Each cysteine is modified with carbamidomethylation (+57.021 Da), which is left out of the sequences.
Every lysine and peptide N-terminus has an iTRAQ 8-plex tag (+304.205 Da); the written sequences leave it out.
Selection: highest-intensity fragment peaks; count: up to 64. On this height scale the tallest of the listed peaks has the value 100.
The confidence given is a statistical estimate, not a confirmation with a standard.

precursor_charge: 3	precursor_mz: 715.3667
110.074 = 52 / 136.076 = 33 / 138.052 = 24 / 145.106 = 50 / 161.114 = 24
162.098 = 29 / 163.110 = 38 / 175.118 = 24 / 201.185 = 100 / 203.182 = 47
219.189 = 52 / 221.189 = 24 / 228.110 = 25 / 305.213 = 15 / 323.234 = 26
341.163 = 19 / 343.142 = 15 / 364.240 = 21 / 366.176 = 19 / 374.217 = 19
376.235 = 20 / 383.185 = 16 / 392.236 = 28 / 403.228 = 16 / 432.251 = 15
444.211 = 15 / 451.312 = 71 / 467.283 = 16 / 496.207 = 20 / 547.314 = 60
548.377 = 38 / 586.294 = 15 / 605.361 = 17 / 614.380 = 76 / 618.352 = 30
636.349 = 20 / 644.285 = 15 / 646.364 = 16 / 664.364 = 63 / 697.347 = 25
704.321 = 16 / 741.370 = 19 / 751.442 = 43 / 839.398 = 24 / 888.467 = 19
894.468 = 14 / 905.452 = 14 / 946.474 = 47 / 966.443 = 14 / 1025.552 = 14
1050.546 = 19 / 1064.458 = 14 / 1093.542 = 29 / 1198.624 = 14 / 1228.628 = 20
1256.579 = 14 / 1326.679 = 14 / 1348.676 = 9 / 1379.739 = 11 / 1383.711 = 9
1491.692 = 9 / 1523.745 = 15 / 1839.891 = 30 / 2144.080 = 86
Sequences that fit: {"STGNPGAGFYHHYK": "99%"}
PTMs: only the fixed ones
Chemical formula: C84[13C]14H142N26[15N]2O26
Error: -12.9 ppm
Explained intensity: 28%
Backbone bonds with an ion: 8 of 13
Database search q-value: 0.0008
Measured neutral mass: 2143.078 Da
Assignments:
m/z 451.312: y(1)
m/z 614.380: y(2)
m/z 751.442: y(3)
m/z 1198.624: y(6)
m/z 1326.679: y(8)
m/z 1383.711: y(9)
m/z 664.364: b(4)
m/z 946.474: b(8)
m/z 1093.542: b(9)
m/z 697.347: b(11)²⁺
m/z 110.074: H immonium
m/z 136.076: Y immonium
m/z 305.213: cleaved tag

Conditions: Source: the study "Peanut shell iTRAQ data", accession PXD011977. Organism of origin: Arachis hypogaea. The sample: run type: fraction series; material: shell; extract: high-pH reversed-phase peptide fraction; itraq channels: mixed treatment conditions. Proteolysis: trypsin. The mass spectrometer was TripleTOF 5600.